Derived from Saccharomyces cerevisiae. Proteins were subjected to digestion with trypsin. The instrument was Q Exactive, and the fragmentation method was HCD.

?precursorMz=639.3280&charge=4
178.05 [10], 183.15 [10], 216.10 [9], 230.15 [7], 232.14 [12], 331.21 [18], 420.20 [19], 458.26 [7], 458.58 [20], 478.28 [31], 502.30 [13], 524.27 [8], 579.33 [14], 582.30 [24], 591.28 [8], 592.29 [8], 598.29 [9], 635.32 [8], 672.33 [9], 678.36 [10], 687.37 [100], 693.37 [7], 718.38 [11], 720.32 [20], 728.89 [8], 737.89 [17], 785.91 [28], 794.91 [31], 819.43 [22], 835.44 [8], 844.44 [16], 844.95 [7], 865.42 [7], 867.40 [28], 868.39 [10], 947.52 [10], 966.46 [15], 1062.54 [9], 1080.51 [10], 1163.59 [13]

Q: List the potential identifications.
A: TKEVM[Oxidation]DFVNTPLTDKTTDEVVR
Conf.: 0.90

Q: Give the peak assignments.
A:
ion	m/z
y12²⁺	687.37
y14²⁺	794.91
y14-H2O²⁺	785.91
b7	867.40
y10²⁺	582.30
y7	819.43
y12³⁺	458.58
b6	720.32
y13²⁺	737.89
b8	966.46
y4	502.30
y10	1163.59
y6	718.38
y12-H2O²⁺	678.36
y8	947.52
b9	1080.51
y9	1062.54
internal-NT	216.10
y15-H2O²⁺	835.44
y13-H2O²⁺	728.89
b10²⁺	591.28
b4	458.26
b2	230.15

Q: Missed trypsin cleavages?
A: Yes, 2: after K2 and K15.

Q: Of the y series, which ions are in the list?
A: y4, y6, y7, y8, y9, y10, y12, y13 and y14.